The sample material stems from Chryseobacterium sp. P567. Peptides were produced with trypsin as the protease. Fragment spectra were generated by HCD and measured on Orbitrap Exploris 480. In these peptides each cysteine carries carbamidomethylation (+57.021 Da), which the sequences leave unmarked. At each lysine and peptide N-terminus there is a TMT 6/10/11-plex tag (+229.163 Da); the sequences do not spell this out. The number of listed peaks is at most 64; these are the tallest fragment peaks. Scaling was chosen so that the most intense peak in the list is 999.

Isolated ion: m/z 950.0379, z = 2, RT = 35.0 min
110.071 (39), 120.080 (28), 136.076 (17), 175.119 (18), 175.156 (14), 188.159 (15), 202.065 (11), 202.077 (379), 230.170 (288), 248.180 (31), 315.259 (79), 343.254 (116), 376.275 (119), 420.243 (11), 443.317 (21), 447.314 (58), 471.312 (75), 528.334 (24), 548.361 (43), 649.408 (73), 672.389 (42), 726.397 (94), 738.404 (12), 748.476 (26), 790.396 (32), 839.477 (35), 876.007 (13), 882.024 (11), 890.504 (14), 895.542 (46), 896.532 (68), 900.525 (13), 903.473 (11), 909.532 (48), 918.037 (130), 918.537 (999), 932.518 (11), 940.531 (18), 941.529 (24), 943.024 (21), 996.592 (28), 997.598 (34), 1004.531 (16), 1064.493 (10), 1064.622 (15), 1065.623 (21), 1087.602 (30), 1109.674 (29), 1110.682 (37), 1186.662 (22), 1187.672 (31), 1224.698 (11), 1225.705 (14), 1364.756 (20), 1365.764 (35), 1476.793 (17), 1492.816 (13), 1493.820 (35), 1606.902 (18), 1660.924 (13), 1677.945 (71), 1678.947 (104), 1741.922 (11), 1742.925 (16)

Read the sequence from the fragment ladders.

The precursor sits at m/z 950.0379 with charge 2+, so the neutral mass is 1898.061 Da.

y series, C-terminal end first, starting from the mass of water plus a proton (19.018):
y1 376.275: +357.257 = K(+229.16)
y2 447.314: +71.039 = A
y3 548.361: +101.047 = T
y4 649.408: +101.047 = T
y5 748.476: +99.068 = V
y6 895.542: +147.066 = F
y7 996.592: +101.050 = T
y8 1109.674: +113.082 = L/I
y9 1224.698: +115.024 = D
What is left from the last y ion to MH+: 674.37 = residues left unassigned

b ladder (N-terminus first), start = proton (1.007):
b1 343.254: +342.247 = L/I with the terminal +229.16
b2 471.312: +128.058 = Q
b3 528.334: +57.022 = G
b5 790.396: +262.062 = a gap, perhaps D + M(+15.99), or M + M
b6 903.473: +113.077 = L/I
b7 1004.531: +101.058 = T

Across the two ladders, b 528.334 to the complement of y 1224.698: 147.04 = M(+15.99)

Matched to IQGM[Oxidation]DITFVTTAK, 1898.059 Da calc. Telling L from I takes more than these masses.

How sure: 0.99
What each peak is: 120.080 (F immonium), 230.170 (whole tag), 315.259 (a1), 343.254 (b1), 376.275 (y1), 443.317 (a2), 447.314 (y2), 471.312 (b2), 528.334 (b3), 548.361 (y3), 649.408 (y4), 726.397 (b5-64), 748.476 (y5), 790.396 (b5), 839.477 (b6-64), 895.542 (y6), 903.473 (b6), 918.037 (p-64^2), 940.531 (b7-64), 941.529 (p-17^2), 996.592 (y7), 997.598 (y7 M+1), 1004.531 (b7), 1087.602 (b8-64), 1109.674 (y8), 1110.682 (y8 M+1), 1186.662 (b9-64), 1187.672 (b9-64 M+1), 1224.698 (y9), 1225.705 (y9 M+1), 1364.756 (y11-64), 1492.816 (y12-64)